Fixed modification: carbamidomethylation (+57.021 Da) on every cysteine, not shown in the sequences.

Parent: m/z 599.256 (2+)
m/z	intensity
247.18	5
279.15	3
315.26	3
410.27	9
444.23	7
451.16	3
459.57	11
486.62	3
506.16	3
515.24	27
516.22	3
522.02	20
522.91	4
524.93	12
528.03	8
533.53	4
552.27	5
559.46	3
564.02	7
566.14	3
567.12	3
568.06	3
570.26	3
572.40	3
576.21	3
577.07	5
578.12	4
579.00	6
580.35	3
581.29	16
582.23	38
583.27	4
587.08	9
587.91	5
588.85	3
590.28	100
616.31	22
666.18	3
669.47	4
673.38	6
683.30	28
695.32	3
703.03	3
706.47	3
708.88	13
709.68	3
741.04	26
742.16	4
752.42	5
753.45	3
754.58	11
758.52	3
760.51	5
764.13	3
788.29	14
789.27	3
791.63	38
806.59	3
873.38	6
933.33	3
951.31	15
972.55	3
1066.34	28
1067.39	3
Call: WQEATGDYDL [0.99]
Mods: none; Molecular formula: C53H72N12O20; Theoretical neutral mass: 1196.4986 Da; Intensity explained: 53%; Bond coverage: 8 of 9; Precursor neutral mass: 1196.497 Da; Residues the ladder does not order: W1-Q2
Labelled peaks: [(247.18, "y2"), (315.26, "b2"), (410.27, "y3"), (444.23, "b3"), (515.24, "b4"), (516.22, "b4 13C"), (582.23, "y5"), (583.27, "y5 13C"), (590.28, "parent-H2O 2+"), (616.31, "b5"), (673.38, "b6"), (683.30, "y6"), (754.58, "y7"), (788.29, "b7"), (789.27, "b7 13C"), (933.33, "b8-H2O"), (951.31, "b8"), (1066.34, "b9"), (1067.39, "b9 13C")]

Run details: Species: Magallana gigas. Recorded for this sample: material: gill mitochondria; extract: phosphoprotein-enriched mitochondrial proteins. The protein sample was treated with trypsin for digestion. Low-resolution MS/MS; allow 0.5 m/z on fragment masses.